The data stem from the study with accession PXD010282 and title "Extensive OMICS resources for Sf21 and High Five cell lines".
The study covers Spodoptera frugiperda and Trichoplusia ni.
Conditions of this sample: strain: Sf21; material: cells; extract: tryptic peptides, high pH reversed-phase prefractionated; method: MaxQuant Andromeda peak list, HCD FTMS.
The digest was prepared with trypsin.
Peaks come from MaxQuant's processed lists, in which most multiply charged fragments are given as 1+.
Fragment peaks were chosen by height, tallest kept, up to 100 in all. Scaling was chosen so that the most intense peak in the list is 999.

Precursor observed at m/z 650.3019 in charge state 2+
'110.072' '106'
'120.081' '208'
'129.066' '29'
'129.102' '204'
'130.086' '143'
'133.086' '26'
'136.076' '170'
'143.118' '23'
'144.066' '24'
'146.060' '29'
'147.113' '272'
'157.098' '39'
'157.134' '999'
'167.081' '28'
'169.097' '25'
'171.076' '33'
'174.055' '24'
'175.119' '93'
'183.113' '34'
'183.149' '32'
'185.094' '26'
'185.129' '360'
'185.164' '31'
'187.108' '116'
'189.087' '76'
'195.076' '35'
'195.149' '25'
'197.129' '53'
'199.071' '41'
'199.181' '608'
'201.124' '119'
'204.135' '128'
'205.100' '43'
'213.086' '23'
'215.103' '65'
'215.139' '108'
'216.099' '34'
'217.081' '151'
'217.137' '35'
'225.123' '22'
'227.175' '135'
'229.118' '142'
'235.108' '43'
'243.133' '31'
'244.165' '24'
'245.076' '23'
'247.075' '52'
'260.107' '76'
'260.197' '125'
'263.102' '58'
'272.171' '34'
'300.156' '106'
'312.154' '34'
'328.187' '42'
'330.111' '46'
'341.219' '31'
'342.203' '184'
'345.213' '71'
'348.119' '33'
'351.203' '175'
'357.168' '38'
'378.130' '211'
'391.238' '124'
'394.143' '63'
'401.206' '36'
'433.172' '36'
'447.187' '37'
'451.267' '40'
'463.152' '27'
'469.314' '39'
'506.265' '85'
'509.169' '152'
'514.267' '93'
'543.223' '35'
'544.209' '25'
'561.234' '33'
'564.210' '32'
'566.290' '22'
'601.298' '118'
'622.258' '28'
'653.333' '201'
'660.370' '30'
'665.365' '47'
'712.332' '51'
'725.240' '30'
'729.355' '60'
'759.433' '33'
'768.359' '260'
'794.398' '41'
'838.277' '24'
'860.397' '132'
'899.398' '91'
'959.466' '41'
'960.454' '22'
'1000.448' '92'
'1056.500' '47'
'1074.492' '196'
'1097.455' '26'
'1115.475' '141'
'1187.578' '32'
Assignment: ALDTMN[Deamidated]FDMIK (confidence 99%)
PTMs: deamidation on N6; Calculated monoisotopic mass: 1298.5887 Da; Precursor error: +0.5 ppm; Explained intensity: 44%; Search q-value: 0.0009; Protein's organism: Spodoptera frugiperda; Stretches of unproven order: A1-L2
Identified fragments: y1+ at 147.11 | y2+ at 260.20 | y3+ at 391.24 | y4+ at 506.27 | y5+ at 653.33 | y6+ at 768.36 | y7+ at 899.40 | y8+ at 1000.45 | y9+ at 1115.48 | b2+ at 185.13 | b3+ at 300.16 | b4+ at 401.21 | y1-H2O+ at 129.10 | y1-NH3+ at 130.09 | y9-H2O+ at 1097.46 | a2+ at 157.13 | N[Deamidated]FD internal at 378.13 | MN[Deamidated]F internal at 394.14 | DTMN[Deamidated] internal at 463.15 | MN[Deamidated]FD internal at 509.17 | imm. F at 120.08